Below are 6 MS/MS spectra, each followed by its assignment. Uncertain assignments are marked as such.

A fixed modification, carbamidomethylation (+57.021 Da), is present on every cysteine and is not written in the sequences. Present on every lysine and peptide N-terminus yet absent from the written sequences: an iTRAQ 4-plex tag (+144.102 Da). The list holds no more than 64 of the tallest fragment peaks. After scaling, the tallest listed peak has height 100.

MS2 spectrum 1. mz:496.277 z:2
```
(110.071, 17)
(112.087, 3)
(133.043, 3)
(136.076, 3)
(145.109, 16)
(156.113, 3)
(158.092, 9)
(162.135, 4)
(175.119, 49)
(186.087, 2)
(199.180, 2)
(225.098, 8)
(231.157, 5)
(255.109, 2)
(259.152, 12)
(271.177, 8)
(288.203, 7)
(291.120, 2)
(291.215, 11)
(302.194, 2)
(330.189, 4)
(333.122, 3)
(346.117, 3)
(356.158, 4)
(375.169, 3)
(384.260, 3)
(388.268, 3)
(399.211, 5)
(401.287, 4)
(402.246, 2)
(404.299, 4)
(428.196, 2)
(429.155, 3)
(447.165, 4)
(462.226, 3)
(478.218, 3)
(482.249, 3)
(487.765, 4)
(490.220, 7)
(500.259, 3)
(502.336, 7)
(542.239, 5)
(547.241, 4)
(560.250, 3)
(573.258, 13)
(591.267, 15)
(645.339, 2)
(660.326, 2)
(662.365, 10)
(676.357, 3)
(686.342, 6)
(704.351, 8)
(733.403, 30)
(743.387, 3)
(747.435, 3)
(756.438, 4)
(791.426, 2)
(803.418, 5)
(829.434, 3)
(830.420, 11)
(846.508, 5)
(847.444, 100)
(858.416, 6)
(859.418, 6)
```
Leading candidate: NACTLIR (99%)
Calculated monoisotopic mass: 990.5402 Da
Bond coverage: 6 of 6
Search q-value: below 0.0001
Assignments:
- 112.087: R-NH3 immonium
- 133.043: C(cam) immonium
- 145.109: cleaved tag
- 158.092: y_1-NH3
- 175.119: y_1
- 231.157: a_1
- 259.152: b_1
- 271.177: y_2-NH3
- 288.203: y_2
- 302.194: a_2
- 330.189: b_2
- 333.122: int ACT
- 375.169: int CTL
- 384.260: y_3-NH3
- 401.287: y_3
- 462.226: a_3
- 487.765: prec-NH3++
- 490.220: b_3
- 502.336: y_4
- 573.258: b_4-H2O
- 591.267: b_4
- 645.339: y_5-NH3
- 662.365: y_5
- 676.357: a_5
- 686.342: b_5-H2O
- 704.351: b_5
- 733.403: y_6

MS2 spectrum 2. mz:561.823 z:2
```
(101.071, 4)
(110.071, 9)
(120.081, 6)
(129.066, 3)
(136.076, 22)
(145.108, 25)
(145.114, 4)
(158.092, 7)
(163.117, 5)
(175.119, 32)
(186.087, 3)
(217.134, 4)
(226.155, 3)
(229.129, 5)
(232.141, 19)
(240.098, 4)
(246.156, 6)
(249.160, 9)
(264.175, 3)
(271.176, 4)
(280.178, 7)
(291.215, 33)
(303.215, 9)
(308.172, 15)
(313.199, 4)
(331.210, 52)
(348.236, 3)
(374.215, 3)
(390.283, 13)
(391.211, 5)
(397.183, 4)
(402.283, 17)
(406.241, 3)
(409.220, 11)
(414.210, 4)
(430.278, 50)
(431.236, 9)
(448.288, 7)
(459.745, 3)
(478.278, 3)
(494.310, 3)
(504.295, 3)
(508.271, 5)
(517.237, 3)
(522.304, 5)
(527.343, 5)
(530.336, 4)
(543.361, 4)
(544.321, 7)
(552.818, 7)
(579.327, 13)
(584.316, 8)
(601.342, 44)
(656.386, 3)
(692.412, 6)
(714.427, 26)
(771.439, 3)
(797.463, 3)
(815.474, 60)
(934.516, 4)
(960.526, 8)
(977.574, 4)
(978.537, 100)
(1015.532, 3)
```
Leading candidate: YTIGLGQAR (99%)
Calculated monoisotopic mass: 1121.6315 Da
Bond coverage: 8 of 8
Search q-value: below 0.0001
Assignments:
- 101.071: Q immonium
- 136.076: Y immonium
- 145.108: cleaved tag
- 158.092: y_1-NH3
- 175.119: y_1
- 186.087: int GQ
- 229.129: y_2-NH3
- 246.156: y_2
- 280.178: a_1
- 308.172: b_1
- 374.215: y_3
- 391.211: b_2-H2O
- 409.220: b_2
- 414.210: y_4-NH3
- 431.236: y_4
- 494.310: a_3
- 504.295: b_3-H2O
- 522.304: b_3
- 544.321: y_5
- 552.818: prec-H2O++
- 579.327: b_4
- 584.316: y_6-NH3
- 601.342: y_6
- 692.412: b_5
- 714.427: y_7
- 797.463: y_8-H2O
- 815.474: y_8

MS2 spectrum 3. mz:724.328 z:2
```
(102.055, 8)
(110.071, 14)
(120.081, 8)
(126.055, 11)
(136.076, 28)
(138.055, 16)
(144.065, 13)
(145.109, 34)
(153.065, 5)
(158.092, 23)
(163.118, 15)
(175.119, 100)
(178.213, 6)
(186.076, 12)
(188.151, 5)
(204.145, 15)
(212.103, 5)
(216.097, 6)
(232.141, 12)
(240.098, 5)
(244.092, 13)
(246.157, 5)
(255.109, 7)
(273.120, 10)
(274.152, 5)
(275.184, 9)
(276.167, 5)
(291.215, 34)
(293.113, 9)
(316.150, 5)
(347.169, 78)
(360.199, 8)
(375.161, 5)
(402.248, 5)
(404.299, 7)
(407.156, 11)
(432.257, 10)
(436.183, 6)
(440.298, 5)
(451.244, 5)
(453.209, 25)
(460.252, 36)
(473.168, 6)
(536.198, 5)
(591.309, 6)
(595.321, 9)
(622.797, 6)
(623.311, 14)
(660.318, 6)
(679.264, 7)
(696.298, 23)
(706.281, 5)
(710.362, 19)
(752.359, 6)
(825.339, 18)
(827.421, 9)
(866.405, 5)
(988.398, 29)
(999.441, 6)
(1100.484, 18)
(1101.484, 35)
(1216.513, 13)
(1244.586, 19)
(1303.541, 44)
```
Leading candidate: SDLYENEYDR (99%)
Calculated monoisotopic mass: 1446.6385 Da
Bond coverage: 8 of 9
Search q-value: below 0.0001
Assignments:
- 102.055: E immonium
- 136.076: Y immonium
- 145.109: cleaved tag
- 158.092: y_1-NH3
- 175.119: y_1
- 204.145: a_1
- 216.097: int EN-CO
- 232.141: b_1
- 244.092: int EN
- 273.120: y_2-NH3
- 293.113: int YE
- 347.169: b_2
- 407.156: int YEN
- 432.257: a_3
- 436.183: y_3-NH3
- 453.209: y_3
- 460.252: b_3
- 536.198: int YENE
- 595.321: a_4
- 623.311: b_4
- 679.264: y_5-NH3
- 696.298: y_5
- 752.359: b_5
- 825.339: y_6
- 866.405: b_6
- 988.398: y_7
- 1101.484: y_8
- 1216.513: y_9

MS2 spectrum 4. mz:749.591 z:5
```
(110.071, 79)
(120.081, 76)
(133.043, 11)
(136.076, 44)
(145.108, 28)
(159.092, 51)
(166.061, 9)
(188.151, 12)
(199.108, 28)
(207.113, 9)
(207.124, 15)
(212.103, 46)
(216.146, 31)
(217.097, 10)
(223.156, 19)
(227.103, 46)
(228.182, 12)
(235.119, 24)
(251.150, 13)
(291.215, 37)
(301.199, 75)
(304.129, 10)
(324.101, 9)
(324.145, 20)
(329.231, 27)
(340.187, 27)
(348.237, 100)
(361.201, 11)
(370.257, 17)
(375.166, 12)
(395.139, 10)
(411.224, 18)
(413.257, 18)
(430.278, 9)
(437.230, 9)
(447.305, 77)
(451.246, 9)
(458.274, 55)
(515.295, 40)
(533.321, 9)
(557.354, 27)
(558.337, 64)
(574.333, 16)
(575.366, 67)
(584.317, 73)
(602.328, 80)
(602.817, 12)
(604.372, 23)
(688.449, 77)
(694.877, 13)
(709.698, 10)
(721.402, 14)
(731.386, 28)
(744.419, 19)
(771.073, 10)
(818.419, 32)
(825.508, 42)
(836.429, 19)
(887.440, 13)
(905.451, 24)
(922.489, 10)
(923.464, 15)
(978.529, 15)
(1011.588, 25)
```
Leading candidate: ALEGSFSSPNYPKPHPELAYCVWHIQVGK (99%)
Calculated monoisotopic mass: 3742.9295 Da
Bond coverage: 17 of 28
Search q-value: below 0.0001
Assignments:
- 110.071: H immonium
- 120.081: F immonium
- 133.043: C(cam) immonium
- 136.076: Y immonium
- 145.108: cleaved tag
- 159.092: W immonium
- 188.151: a_1
- 199.108: int PE-CO
- 207.124: int PH-CO
- 212.103: int PN
- 216.146: b_1
- 223.156: int HI-CO
- 227.103: int PE
- 235.119: int PH
- 251.150: int HI
- 291.215: y_1
- 324.101: int YC
- 324.145: int WH
- 329.231: b_2
- 340.187: int PEL
- 348.237: y_2
- 370.257: int PK
- 375.166: int PNY
- 395.139: int AYC
- 411.224: int PELA
- 413.257: y_6++
- 430.278: a_3
- 437.230: int WHI
- 447.305: y_3
- 458.274: b_3
- 515.295: b_4
- 533.321: int YPK
- 557.354: y_4-H2O
- 558.337: y_4-NH3
- 574.333: a_5
- 575.366: y_4
- 584.317: b_5-H2O
- 602.328: b_5
- 604.372: int PKPH
- 688.449: y_5
- 709.698: b_17+++
- 731.386: b_6-H2O
- 744.419: int PNYPK
- 771.073: b_19+++
- 818.419: b_7-H2O
- 825.508: y_6
- 836.429: b_7
- 905.451: b_8-H2O
- 922.489: y_14++
- 923.464: b_8
- 1011.588: y_7

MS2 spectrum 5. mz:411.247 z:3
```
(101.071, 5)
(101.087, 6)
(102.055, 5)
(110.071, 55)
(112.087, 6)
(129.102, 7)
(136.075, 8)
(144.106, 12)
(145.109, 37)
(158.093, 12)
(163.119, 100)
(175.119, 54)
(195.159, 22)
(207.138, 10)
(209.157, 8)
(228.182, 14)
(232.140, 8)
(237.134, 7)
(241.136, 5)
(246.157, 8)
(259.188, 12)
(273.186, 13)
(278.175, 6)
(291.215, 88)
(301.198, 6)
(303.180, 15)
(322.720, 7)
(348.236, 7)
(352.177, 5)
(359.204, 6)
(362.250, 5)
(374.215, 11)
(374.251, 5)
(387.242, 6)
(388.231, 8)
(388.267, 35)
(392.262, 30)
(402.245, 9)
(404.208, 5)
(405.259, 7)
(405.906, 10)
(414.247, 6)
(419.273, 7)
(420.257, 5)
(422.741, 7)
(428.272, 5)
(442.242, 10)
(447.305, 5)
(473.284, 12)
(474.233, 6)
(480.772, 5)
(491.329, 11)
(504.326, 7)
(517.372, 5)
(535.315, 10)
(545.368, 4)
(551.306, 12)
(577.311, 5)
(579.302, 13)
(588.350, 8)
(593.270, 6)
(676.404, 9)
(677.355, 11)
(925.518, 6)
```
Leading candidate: KNPTDPK (75%)
Assignments:
- 145.109: cleaved tag
- 209.157: b_1++
- 291.215: y_1
- 388.267: y_2
- 422.741: b_5++

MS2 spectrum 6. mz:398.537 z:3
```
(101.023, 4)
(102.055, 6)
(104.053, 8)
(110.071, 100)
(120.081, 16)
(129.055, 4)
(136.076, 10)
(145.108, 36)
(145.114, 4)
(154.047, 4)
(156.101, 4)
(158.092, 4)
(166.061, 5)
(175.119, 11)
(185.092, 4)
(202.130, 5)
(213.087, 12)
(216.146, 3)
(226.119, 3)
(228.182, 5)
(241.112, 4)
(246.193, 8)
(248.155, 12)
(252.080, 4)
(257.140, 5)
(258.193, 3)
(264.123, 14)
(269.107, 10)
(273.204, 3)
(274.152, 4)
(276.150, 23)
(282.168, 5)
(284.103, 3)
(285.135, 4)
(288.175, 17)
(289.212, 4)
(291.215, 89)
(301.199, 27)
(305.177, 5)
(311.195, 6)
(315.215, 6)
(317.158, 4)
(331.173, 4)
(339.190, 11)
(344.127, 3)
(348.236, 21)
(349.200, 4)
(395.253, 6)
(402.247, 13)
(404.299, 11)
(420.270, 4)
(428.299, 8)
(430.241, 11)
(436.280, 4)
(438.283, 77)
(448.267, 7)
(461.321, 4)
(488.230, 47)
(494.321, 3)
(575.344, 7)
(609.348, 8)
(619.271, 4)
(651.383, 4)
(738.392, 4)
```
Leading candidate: MPDMHFK (98%)
Calculated monoisotopic mass: 1192.5977 Da
Bond coverage: 5 of 6
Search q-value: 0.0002
Assignments:
- 104.053: M immonium
- 110.071: H immonium
- 120.081: F immonium
- 145.108: cleaved tag
- 185.092: int PD-CO
- 213.087: int PD
- 241.112: int MH-CO
- 248.155: a_1
- 257.140: int HF-CO
- 269.107: int MH
- 273.204: y_1-H2O
- 276.150: b_1
- 285.135: int HF
- 288.175: y_3++
- 291.215: y_1
- 344.127: int PDM
- 420.270: y_2-H2O
- 438.283: y_2
- 488.230: b_3
- 575.344: y_3
- 619.271: b_4

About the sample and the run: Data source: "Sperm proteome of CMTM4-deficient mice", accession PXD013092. This sample is of Mus musculus origin. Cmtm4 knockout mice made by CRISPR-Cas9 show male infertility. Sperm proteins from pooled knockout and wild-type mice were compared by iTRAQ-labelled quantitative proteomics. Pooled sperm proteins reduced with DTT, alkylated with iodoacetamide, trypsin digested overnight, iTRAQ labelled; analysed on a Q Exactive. Sample details: material: sperm; itraq mix: Cmtm4 knockout and wild type. The enzyme used for digestion was trypsin. Instrument = Q Exactive.